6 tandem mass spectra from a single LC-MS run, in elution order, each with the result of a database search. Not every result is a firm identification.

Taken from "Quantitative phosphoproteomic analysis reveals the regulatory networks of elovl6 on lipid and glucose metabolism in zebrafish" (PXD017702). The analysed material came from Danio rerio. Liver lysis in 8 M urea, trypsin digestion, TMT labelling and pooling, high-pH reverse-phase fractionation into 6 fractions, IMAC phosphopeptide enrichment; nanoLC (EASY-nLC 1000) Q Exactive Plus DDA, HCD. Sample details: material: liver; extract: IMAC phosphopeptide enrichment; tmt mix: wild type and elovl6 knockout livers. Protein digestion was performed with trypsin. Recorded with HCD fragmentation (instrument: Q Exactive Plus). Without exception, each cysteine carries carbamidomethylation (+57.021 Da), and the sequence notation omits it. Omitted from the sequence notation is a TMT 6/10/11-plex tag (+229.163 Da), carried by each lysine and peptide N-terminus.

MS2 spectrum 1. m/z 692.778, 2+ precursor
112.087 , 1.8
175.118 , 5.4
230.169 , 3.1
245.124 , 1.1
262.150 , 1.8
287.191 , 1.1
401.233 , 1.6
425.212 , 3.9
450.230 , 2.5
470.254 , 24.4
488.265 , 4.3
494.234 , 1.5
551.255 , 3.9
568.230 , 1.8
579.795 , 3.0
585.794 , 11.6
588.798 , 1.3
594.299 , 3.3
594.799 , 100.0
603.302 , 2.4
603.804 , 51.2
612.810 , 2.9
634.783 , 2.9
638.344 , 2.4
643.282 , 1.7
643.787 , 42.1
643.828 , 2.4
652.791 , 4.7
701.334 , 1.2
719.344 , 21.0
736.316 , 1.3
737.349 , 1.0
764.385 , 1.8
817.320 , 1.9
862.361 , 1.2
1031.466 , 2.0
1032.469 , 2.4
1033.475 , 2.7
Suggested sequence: GGGS(ph)PAGS(ph)YSR
Assignment confidence: confident, 99%
Annotated peaks: p-H3PO4^2 = 643.787 | b4-H3PO4 = 470.254 | y7-H3PO4 = 719.344 | y1 = 175.118 | y5-H3PO4 = 551.255 | y3 = 425.212 | cleaved tag = 230.169 | b6-H3PO4 = 638.344 | y7 = 817.320 | b4 = 568.230 | y2 = 262.150 | R-NH3 immonium = 112.087 | b3 = 401.233 | y4-H3PO4 = 494.234 | b6 = 736.316 | b8-H3PO4 = 862.361 | b1 = 287.191 | y2-NH3 = 245.124

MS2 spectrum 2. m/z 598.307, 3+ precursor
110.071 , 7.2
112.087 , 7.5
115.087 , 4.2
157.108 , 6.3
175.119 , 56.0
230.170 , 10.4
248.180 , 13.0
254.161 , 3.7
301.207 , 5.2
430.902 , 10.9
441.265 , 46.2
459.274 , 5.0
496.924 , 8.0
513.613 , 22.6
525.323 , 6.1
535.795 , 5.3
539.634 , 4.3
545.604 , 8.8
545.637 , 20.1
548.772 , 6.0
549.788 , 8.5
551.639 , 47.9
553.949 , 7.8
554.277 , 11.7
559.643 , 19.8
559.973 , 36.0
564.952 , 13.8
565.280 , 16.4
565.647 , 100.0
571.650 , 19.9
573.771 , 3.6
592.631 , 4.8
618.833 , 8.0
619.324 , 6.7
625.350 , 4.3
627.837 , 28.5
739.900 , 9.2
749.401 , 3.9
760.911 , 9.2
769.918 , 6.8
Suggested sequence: AAS(ph)PSPYREPPRR
Assignment confidence: possible, 50%
Next best: AASPS(ph)PYREPPRR (possible, 40%)
The fragments leave the site open.
Annotated peaks for the leading candidate: p-H3PO4^3 = 565.647 | y1 = 175.119 | b3-H3PO4 = 441.265 | y10^2 = 627.837 | cleaved tag = 230.170 | b12-H3PO4^2 = 760.911 | y10-H2O^2 = 618.833 | R-NH3 immonium = 112.087 | y10-NH3^2 = 619.324 | y1-H2O = 157.108 | y4 = 525.323 | y8^2 = 535.795 | b1 = 301.207 | p-NH3^3 = 592.631 | b5-H3PO4 = 625.350 | internal PR = 254.161

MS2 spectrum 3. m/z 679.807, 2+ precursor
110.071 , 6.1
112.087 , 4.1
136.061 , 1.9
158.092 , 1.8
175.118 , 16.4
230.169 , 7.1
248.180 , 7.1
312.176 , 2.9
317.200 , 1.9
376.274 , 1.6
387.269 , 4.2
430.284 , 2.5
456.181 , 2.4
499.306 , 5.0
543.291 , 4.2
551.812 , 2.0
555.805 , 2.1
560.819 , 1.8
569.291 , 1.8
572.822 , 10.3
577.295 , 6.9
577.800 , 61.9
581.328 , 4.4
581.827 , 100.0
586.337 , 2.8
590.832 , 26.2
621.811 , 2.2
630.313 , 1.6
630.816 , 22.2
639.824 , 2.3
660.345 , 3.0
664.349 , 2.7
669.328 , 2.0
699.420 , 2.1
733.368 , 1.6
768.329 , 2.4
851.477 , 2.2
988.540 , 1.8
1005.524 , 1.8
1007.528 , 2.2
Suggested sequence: SLS(ph)SPS(ph)VHR
Assignment confidence: probable, 90%
Next best: SLS(ph)S(ph)PSVHR (unlikely, 5%)
The fragments leave the site open.
Annotated peaks for the leading candidate: p-H3PO4^2 = 630.816 | y1 = 175.118 | cleaved tag = 230.169 | H immonium = 110.071 | b3-H3PO4 = 499.306 | R-NH3 immonium = 112.087 | y2 = 312.176 | b4-H3PO4 = 586.337 | y6-H3PO4 = 664.349 | b2 = 430.284 | b1 = 317.200 | y1-NH3 = 158.092 | a3 = 569.291

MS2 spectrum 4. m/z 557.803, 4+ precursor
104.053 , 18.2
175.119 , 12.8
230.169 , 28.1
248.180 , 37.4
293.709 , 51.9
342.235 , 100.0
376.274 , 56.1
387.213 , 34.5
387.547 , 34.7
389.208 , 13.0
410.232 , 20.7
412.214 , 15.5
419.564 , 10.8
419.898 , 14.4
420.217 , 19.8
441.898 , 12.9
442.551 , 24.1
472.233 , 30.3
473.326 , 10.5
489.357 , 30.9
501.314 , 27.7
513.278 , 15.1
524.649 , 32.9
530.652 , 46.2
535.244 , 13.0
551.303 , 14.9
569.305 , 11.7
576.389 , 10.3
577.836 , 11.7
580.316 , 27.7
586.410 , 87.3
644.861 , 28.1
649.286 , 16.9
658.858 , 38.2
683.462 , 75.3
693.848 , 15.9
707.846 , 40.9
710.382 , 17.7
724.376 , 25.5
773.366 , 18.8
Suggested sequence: RKS(ph)DASCAMPPLK
Assignment confidence: probable, 85%
Next best: RKSDAS(ph)CAMPPLK (unlikely, 15%)
The fragments leave the site open.
Annotated peaks for the leading candidate: y4^2 = 342.235 | y3 = 586.410 | y4 = 683.462 | y1 = 376.274 | y3^2 = 293.709 | b8^2 = 707.846 | b8-H3PO4^2 = 658.858 | y2 = 489.357 | b8^3 = 472.233 | cleaved tag = 230.169 | b9-H3PO4^2 = 724.376 | b9^2 = 773.366 | M immonium = 104.053 | b4^2 = 513.278

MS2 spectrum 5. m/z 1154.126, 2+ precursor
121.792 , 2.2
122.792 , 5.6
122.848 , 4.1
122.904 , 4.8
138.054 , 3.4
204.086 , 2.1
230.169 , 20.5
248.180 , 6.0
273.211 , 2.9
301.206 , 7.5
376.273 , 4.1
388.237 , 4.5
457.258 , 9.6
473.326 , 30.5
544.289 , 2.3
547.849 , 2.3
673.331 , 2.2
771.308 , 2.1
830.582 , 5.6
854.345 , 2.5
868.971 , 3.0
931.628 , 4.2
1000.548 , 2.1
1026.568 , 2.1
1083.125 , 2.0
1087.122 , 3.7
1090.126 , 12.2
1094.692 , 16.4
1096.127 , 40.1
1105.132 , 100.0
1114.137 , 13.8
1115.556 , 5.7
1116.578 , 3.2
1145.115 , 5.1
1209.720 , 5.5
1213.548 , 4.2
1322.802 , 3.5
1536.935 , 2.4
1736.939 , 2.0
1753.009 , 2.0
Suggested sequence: ASS(ph)SETLLDYTKPK
Assignment confidence: probable, 90%
Next best: ASSS(ph)ETLLDYTKPK (unlikely, 5%)
The fragments leave the site open.
Annotated peaks for the leading candidate: p-H3PO4^2 = 1105.132 | y2 = 473.326 | cleaved tag = 230.169 | y5 = 1094.692 | b3-H3PO4 = 457.258 | b1 = 301.206 | y3 = 830.582 | y6 = 1209.720 | p-H2O^2 = 1145.115 | b2 = 388.237 | b9 = 1213.548 | y4 = 931.628 | y1 = 376.273 | y7 = 1322.802 | b12-H3PO4^2 = 868.971 | a1 = 273.211 | b6-H2O = 854.345 | y9 = 1536.935 | b4-H3PO4 = 544.289 | b5-H3PO4 = 673.331 | b8-H3PO4 = 1000.548 | b5 = 771.308 | b12-H3PO4 = 1736.939 | y11 = 1753.009

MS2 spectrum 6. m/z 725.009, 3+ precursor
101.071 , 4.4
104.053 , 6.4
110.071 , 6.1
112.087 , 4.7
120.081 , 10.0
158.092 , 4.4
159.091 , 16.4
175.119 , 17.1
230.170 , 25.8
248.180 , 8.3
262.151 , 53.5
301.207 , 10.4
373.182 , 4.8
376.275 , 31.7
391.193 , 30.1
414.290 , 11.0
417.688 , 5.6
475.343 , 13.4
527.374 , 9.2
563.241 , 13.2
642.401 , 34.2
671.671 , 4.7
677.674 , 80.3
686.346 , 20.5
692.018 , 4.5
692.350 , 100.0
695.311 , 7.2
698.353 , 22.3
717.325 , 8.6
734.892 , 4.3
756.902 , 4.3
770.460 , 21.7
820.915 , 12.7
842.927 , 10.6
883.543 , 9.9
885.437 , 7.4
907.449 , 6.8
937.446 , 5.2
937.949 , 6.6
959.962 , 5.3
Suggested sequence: ALLDQLMGTS(ph)RDGDESR
Assignment confidence: likely, 75%
Next best: ALLDQLMGT(ph)SRDGDESR (unlikely, 20%)
The fragments leave the site open.
Annotated peaks for the leading candidate: p-H3PO4^3 = 692.350 | y2 = 262.151 | b4 = 642.401 | y3 = 391.193 | cleaved tag = 230.170 | b5 = 770.460 | y1 = 175.119 | y5 = 563.241 | b2 = 414.290 | b14-H3PO4^2 = 842.927 | b1 = 301.207 | b6 = 883.543 | b3 = 527.374 | y13-H3PO4^2 = 717.325 | b15-H3PO4^2 = 907.449 | M immonium = 104.053 | y7^2 = 417.688 | y3-H2O = 373.182 | R-NH3 immonium = 112.087 | Q immonium = 101.071 | y1-NH3 = 158.092 | b12-H3PO4^2 = 756.902